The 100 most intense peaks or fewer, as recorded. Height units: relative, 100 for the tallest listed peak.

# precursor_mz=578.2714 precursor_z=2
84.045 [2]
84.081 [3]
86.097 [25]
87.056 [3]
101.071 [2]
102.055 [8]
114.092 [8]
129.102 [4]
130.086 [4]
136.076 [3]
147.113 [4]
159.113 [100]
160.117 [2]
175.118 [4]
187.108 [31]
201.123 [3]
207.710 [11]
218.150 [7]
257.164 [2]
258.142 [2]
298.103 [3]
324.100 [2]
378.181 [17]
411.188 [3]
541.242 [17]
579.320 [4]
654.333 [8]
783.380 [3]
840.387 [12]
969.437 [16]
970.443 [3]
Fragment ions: 147.113 = y1, 218.150 = y2, 378.181 = y3, 541.242 = y4, 654.333 = y5, 840.387 = y7, 969.437 = y8, 187.108 = b2, 129.102 = y1-H2O, 130.086 = y1-NH3, 201.123 = y2-NH3, 159.113 = a2, 324.100 = int(YC[Carbamidomethyl]), 84.045 = imm. E-H2O, 84.081 = imm. K-NH3, 86.097 = imm. L/I, 102.055 = imm. E, 136.076 = imm. Y, 160.117 = a2+i, 970.443 = y8+i
Ranking: {"SVEGEIYC[Carbamidomethyl]AK": "99%"}
Chemical formula: C49H78N12O18S
Calculated mass: 1154.5278 Da
Explained intensity: 86%
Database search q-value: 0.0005
Protein match: Protein FAM83A (FAM83A, Q86UY5)
Protein positions: 222-231
Protein's organism: Homo sapiens
Neutral mass: 1154.528 Da
Stretches of unproven order: S1-V2, G4-E5

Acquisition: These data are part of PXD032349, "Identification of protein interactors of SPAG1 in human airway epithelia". Species of origin: Homo sapiens. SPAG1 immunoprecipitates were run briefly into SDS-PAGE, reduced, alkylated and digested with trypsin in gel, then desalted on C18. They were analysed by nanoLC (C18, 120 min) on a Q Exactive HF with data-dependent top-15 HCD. Digested with trypsin. These are HCD spectra acquired on Q Exactive HF.